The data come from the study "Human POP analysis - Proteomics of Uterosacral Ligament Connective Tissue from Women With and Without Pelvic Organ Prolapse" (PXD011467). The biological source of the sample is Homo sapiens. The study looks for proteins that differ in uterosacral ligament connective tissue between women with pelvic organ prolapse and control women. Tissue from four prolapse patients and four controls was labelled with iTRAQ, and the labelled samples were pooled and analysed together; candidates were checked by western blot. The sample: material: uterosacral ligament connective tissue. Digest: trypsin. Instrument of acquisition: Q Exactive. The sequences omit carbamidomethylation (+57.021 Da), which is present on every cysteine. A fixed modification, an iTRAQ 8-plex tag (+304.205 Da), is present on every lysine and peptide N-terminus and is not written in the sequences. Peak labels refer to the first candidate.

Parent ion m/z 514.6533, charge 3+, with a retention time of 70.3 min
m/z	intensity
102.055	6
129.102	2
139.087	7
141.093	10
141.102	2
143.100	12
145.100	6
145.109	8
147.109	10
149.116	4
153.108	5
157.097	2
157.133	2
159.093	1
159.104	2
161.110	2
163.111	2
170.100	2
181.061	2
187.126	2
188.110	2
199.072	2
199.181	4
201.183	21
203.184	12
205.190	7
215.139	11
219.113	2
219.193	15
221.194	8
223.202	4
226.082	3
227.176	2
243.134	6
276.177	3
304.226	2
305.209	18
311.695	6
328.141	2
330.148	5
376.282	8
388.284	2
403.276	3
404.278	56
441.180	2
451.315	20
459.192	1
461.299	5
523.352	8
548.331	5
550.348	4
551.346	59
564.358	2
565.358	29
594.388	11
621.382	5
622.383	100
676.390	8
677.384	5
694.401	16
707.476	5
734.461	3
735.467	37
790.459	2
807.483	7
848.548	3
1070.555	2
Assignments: {"y1 +K": 451.315, "y2 +N": 565.358, "y3 +E": 694.401, "y4 +L": 807.483, "b1 +V": 404.278, "b2 +F": 551.346, "b3 +A": 622.383, "b4 +I": 735.467, "b5 +L": 848.548, "y2-NH3": 548.331, "y3-H2O": 676.390, "y4-NH3": 790.459, "a1": 376.282, "a2": 523.352, "a3": 594.388, "a4": 707.476, "int. IL-CO": 199.181, "int. LE-CO": 215.139, "int. FA": 219.113, "int. IL": 227.176, "int. LE": 243.134, "imm(E)": 102.055, "whole tag": 305.209}
Possible peptides:
1. VFAILENK: 99%
Modifications: only the fixed ones | Elemental formula: C58[13C]14H120N16[15N]2O18 | Calculated mass: 1540.9438 Da | Error: -3.7 ppm | Share of listed intensity explained: 67% | Source protein: Tenascin (TNC, P24821) | Species: Homo sapiens